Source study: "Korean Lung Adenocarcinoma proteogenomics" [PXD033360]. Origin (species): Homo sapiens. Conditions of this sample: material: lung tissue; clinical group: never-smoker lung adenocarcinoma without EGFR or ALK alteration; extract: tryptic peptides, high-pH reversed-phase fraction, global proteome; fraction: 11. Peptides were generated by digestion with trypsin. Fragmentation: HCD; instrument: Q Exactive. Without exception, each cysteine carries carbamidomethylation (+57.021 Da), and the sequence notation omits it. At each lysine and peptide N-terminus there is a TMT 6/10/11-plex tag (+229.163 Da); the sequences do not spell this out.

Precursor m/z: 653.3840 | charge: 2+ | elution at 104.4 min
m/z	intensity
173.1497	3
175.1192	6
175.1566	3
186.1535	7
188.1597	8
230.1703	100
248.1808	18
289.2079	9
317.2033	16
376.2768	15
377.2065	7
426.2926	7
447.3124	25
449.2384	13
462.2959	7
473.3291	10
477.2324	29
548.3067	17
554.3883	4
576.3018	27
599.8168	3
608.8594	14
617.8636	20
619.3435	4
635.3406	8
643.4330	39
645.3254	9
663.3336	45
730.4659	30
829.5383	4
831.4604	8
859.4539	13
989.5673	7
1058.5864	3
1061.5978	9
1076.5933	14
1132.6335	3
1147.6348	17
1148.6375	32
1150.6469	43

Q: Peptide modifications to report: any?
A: No reportable modification.

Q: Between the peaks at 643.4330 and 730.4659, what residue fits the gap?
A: The spacing comes out at 87.0329. That corresponds to serine (S), residue mass 87.0320.

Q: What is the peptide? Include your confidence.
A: SCVSPVKA
Est. probability: 99%
Alternative assignments: nothing close

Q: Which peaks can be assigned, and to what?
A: 230.17 cleaved tag, 289.21 a1, 317.20 b1, 447.31 y2, 449.24 a2, 477.23 b2, 548.31 a3, 554.39 int. PVK, 576.30 b3, 608.86 b7++, 635.34 a4, 643.43 y4, 645.33 b4-H2O, 663.33 b4, 730.47 y5, 829.54 y6, 831.46 a6, 859.45 b6, 989.57 y7

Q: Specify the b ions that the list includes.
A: b1, b2, b3, b4, b6 and b7.